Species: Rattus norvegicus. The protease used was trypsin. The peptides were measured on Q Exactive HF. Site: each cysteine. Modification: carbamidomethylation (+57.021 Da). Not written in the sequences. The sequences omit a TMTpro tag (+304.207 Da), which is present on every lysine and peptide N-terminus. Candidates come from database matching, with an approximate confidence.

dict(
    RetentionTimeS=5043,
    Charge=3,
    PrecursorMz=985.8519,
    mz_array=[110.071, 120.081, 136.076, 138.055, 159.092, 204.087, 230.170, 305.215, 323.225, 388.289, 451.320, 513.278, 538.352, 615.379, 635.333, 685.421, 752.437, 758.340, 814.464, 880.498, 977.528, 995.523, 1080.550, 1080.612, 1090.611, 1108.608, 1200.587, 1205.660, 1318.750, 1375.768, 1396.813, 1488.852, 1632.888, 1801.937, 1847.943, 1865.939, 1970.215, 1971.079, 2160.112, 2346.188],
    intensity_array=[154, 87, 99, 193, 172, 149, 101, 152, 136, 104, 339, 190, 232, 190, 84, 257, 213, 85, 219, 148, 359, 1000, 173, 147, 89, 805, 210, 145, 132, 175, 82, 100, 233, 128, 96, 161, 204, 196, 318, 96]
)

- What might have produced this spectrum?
  1. PGGVHQDLPLGLM(+15.99)DDIYEFSK, probability 99%

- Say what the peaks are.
  995.523 b(7), 1108.608 b(8), 977.528 y(5), 451.320 y(1), 685.421 y(3), 538.352 y(2), 814.464 y(4), 752.437 b(5), 1200.587 b(19)-H2O^2, 615.379 b(4), 1375.768 b(11), 1865.939 b(15), 110.071 Imm-H, 305.215 intact tag, 880.498 b(6), 1080.612 a(8), 1205.660 b(9), 1318.750 b(10), 1801.937 b(15)-CH4SO, 1488.852 b(12), 136.076 Imm-Y, 1847.943 y(13), 1090.611 y(6), 120.081 Imm-F

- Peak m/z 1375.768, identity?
  What appears at m/z 1375.768 is b(11), namely the first 11 residues (PGGVHQDLPLG), charge 1+.

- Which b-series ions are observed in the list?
  b4, b5, b6, b7, b8, b9, b10, b11, b12 and b15.